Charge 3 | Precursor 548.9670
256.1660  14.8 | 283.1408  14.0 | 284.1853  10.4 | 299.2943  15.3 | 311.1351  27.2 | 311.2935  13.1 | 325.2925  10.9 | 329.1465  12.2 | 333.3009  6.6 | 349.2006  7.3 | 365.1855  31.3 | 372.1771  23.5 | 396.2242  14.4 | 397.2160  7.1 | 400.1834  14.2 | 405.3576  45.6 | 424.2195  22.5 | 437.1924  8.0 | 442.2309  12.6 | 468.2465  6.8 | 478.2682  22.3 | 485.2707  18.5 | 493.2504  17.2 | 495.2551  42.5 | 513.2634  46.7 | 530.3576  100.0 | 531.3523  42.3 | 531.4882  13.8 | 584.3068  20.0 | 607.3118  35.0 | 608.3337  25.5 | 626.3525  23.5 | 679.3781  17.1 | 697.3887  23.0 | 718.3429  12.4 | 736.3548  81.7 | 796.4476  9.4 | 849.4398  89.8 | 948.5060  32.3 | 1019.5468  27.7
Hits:
- EGAAIAIAVLEELMSK (confidence 0.99)
Mods: none
Elemental formula: C72H125N17O24S
Monoisotopic mass: 1643.8804 Da
Precursor mass error: -0.8 ppm
Share of listed intensity explained: 64%
Cleavages seen: 10 of 15
Protein's organism: Myxococcus xanthus
Measured neutral mass: 1643.879 Da
Annotated peaks: int AAI (256.1660), b4-H2O (311.1351), b4 (329.1465), y3 (365.1855), int LEE (372.1771), b5-H2O (424.2195), b5 (442.2309), y4 (478.2682), a6 (485.2707), b6-H2O (495.2551), b6 (513.2634), y5 (607.3118), b7-H2O (608.3337), b7 (626.3525), b8-H2O (679.3781), b8 (697.3887), y6-H2O (718.3429), y6 (736.3548), b9 (796.4476), y7 (849.4398), y8 (948.5060), y9 (1019.5468)

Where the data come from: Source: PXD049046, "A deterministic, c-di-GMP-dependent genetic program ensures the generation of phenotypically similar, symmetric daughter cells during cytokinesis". Sample from Myxococcus xanthus. The proteins were cleaved with trypsin. Instrument: Orbitrap Exploris 480, HCD.